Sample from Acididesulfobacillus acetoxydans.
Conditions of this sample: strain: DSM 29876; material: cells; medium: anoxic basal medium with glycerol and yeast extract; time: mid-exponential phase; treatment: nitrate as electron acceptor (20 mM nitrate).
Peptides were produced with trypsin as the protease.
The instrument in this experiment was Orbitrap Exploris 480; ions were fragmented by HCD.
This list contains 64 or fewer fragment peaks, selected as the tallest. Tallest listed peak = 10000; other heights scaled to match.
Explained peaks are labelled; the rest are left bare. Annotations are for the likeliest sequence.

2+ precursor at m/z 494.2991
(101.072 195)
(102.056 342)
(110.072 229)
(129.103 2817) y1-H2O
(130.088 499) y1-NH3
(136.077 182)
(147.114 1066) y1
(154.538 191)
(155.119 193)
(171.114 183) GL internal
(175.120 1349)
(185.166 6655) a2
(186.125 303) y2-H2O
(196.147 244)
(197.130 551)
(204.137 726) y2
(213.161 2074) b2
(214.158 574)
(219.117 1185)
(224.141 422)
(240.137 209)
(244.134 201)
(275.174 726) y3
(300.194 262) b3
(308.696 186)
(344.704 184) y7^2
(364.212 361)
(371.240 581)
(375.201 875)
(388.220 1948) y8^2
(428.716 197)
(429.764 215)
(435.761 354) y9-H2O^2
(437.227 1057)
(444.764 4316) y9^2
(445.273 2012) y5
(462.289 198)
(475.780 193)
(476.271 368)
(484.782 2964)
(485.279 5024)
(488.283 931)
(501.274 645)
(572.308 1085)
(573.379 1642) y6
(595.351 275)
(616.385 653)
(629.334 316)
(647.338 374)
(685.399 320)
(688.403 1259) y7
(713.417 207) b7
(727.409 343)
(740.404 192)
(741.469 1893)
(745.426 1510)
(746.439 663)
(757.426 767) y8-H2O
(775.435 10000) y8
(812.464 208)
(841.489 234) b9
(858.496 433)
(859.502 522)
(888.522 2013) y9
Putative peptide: VLSDKGLAGK
Match confidence: confident
Elemental formula: C43H78N12O14
Intensity explained: 58%
Bonds covered: 8 of 9
Precursor neutral mass: 986.584 Da